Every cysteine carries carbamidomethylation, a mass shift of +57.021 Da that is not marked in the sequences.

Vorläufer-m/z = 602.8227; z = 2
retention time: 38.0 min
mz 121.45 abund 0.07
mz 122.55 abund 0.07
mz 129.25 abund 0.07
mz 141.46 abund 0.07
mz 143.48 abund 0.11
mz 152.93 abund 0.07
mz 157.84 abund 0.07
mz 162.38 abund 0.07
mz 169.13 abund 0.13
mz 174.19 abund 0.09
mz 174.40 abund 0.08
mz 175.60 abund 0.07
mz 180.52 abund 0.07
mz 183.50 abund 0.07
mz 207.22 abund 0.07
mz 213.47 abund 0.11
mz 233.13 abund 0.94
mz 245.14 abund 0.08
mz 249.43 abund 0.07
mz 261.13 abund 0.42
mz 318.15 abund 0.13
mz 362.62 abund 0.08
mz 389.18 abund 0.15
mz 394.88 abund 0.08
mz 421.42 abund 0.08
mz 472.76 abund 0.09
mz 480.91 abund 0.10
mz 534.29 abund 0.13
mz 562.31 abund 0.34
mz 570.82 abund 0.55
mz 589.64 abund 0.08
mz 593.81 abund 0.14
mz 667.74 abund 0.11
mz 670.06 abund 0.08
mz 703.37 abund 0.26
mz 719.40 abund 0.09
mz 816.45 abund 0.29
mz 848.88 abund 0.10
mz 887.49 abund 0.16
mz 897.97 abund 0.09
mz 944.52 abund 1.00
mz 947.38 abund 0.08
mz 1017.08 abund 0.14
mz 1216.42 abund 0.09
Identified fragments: y6 (703.37) | y7 (816.45) | y8 (887.49) | y9 (944.52) | y9²⁺ (472.76) | b2 (261.13) | b3 (318.15) | b4 (389.18) | a2 (233.13) | prec-CH4SO²⁺ (570.82) | prec-H2O²⁺ (593.81)
Call: M[Oxidation]IGAINAENKK (low)
Neutral mass: 1203.631 Da

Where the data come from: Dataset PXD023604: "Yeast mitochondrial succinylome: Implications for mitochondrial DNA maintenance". In terms of species, the sample is from Saccharomyces cerevisiae. Conditions of this sample: material: mitochondria (mitoplasts); genotype: wild type; extract: anti-succinyllysine enrichment. The peptides result from digestion with trypsin. Measured on LTQ Orbitrap Elite (HCD).